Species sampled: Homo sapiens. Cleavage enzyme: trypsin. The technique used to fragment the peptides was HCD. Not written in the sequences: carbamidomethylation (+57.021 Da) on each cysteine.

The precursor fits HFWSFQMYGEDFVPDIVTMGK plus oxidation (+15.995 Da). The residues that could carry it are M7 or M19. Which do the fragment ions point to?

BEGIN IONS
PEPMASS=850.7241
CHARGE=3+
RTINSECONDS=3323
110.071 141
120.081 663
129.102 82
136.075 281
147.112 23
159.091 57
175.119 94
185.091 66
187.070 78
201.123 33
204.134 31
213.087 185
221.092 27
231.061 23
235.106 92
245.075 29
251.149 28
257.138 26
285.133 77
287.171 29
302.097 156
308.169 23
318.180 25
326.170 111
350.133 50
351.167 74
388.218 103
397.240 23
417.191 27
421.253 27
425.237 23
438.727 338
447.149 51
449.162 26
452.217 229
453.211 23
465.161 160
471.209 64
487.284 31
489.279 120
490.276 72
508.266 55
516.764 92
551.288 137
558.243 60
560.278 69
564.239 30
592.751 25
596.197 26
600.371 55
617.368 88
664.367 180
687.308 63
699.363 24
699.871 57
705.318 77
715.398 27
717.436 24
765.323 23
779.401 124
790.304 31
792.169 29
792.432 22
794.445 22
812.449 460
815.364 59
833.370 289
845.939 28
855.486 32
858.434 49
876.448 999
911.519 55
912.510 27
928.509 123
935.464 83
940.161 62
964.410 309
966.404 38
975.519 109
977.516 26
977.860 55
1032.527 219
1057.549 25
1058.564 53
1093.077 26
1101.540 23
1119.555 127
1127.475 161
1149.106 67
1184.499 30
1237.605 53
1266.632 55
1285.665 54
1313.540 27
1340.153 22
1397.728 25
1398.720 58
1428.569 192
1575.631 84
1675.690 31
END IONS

Evidence: y8++ at 438.727, y8 at 876.448 and b7 at 964.410. Fits M19. Does not fit M7. The modification resides on M19; written in full, HFWSFQMYGEDFVPDIVTM(+15.99)GK.

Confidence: fairly high
Annotation: 147.112 -> y1, 204.134 -> y2, 351.167 -> y3, 452.217 -> y4, 551.288 -> y5, 664.367 -> y6, 779.401 -> y7, 876.448 -> y8, 438.727 -> y8++, 975.519 -> y9, 1237.605 -> y11, 285.133 -> b2, 471.209 -> b3, 558.243 -> b4, 705.318 -> b5, 833.370 -> b6, 417.191 -> b6++, 964.410 -> b7, 1127.475 -> b8, 564.239 -> b8++, 1184.499 -> b9, 592.751 -> b9++, 1313.540 -> b10, 1428.569 -> b11, 1575.631 -> b12, 129.102 -> y1-H2O, 287.171 -> y3-CH4SO, 388.218 -> y4-CH4SO, 487.284 -> y5-CH4SO, 600.371 -> y6-CH4SO, 715.398 -> y7-CH4SO, 812.449 -> y8-CH4SO, 858.434 -> y8-H2O, 911.519 -> y9-CH4SO, 687.308 -> b5-H2O, 815.364 -> b6-H2O, 257.138 -> a2, 185.091 -> int(PD-CO), 187.070 -> int(GE), 201.123 -> int(VT), 213.087 -> int(PD), 221.092 -> int(YG), 235.106 -> int(SF), 245.075 -> int(ED), 302.097 -> int(GED), 326.170 -> int(PDI), 350.133 -> int(YGE), 425.237 -> int(VPDI), 449.162 -> int(GEDF), 465.161 -> int(YGED), 110.071 -> Imm-H, 120.081 -> Imm-F, 136.075 -> Imm-Y, 159.091 -> Imm-W